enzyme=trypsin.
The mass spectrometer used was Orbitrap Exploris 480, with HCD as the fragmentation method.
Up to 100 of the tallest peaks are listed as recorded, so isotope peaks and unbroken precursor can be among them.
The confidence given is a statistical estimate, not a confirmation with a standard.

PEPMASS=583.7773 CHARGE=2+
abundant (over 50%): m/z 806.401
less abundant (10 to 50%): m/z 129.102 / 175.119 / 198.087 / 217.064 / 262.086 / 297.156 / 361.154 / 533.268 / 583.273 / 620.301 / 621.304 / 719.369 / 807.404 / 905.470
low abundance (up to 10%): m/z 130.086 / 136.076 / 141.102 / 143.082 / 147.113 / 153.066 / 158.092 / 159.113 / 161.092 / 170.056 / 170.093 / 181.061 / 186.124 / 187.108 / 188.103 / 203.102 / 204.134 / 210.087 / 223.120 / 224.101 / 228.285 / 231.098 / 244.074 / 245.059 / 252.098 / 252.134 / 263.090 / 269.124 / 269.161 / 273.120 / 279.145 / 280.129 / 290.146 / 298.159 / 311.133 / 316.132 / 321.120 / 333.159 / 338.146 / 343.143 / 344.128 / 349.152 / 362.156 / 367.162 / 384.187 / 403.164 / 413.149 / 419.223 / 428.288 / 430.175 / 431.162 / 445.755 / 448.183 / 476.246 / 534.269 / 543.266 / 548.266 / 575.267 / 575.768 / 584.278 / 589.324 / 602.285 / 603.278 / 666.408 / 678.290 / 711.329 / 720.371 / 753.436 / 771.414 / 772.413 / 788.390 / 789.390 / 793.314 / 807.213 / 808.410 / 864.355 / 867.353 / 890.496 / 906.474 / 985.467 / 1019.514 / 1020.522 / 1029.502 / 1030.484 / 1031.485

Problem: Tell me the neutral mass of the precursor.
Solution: Taking the proton mass 1.00728 off the m/z and then multiplying by 2 gives 1165.540 Da.

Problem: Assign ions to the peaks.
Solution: {"175.119": "y1", "290.146": "y2", "476.246": "y4", "533.268": "y5", "620.301": "y6", "719.369": "y7", "806.401": "y8", "905.470": "y9", "1019.514": "y10", "262.086": "b2", "361.154": "b3", "448.183": "b4", "158.092": "y1-NH3", "273.120": "y2-NH3", "602.285": "y6-H2O", "603.278": "y6-NH3", "788.390": "y8-H2O", "198.087": "b2-CH4SO", "244.074": "b2-H2O", "245.059": "b2-NH3", "297.156": "b3-CH4SO", "343.143": "b3-H2O", "344.128": "b3-NH3", "384.187": "b4-CH4SO", "430.175": "b4-H2O", "431.162": "b4-NH3", "333.159": "a3", "575.267": "prec-NH3++", "159.113": "int(VS-CO)", "187.108": "int(VS)", "263.090": "b2 M+1", "298.159": "b3-CH4SO M+1", "362.156": "b3 M+1", "534.269": "y5 M+1", "575.768": "prec-NH3++ M+1", "621.304": "y6 M+1", "720.371": "y7 M+1", "789.390": "y8-H2O M+1", "807.404": "y8 M+1", "808.410": "y8 M+2", "906.474": "y9 M+1", "1020.522": "y10 M+1"}

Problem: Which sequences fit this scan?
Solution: M(ox)NVSVSGSVDR (secure, 99%)

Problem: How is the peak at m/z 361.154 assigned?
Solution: That peak, m/z 361.154, is b3: the first 3 residues (MNV), charge 1+.